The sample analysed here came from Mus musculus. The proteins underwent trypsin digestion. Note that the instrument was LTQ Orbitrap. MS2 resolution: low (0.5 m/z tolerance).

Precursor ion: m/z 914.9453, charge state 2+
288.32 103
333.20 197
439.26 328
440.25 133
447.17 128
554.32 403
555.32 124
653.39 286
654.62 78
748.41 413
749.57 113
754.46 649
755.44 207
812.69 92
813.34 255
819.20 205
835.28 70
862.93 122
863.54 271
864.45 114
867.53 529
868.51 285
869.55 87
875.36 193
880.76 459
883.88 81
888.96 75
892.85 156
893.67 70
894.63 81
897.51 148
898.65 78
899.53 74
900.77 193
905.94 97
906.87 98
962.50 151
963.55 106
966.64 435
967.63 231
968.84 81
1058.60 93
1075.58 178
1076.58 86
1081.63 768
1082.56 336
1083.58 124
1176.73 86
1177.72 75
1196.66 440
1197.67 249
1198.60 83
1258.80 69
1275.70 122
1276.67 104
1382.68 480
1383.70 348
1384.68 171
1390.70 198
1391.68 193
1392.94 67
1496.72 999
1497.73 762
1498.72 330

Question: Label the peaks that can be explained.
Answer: 439.26 y3 +YTR, 554.32 y4 +D, 653.39 y5 +V, 754.46 y6 +T, 867.53 y7 +L, 966.64 y8 +V, 1081.63 y9 +D, 1196.66 y10 +D, 1382.68 y11 +W, 1496.72 y12 +N, 333.20 b2 +[+57.0215]-FK, 447.17 b3 +N, 748.41 b5 +WD, 863.54 b6 +D, 962.50 b7 +V, 1075.58 b8 +L, 1176.73 b9 +T, 1275.70 b10 +V, 1390.70 b11 +D, 1058.60 b8-NH3, 1258.80 b10-NH3, 905.94 precursor-H2O^2, 440.25 y3 13C, 555.32 y4 13C, 749.57 b5 13C, 755.44 y6 13C, 864.45 b6 13C, 868.51 y7 13C, 963.55 b7 13C, 967.63 y8 13C, 1076.58 b8 13C, 1082.56 y9 13C, 1177.72 b9 13C, 1197.67 y10 13C, 1276.67 b10 13C, 1383.70 y11 13C, 1391.68 b11 13C, 1497.73 y12 13C

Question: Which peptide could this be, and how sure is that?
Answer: [+57.0215]-FKNWDDVLTVDYTR
Posterior probability: 0.85
Alternative assignments: something else (0.15)

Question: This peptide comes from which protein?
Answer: Protein flightless-1 homolog (Flii, Q9JJ28), residues 835 to 848.

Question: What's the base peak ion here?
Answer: Ion: y12. m/z: 1496.72. Corresponds to the last 12 residues (NWDDVLTVDYTR), charge 1+.

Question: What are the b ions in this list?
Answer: b2, b3, b5, b6, b7, b8, b9, b10 and b11.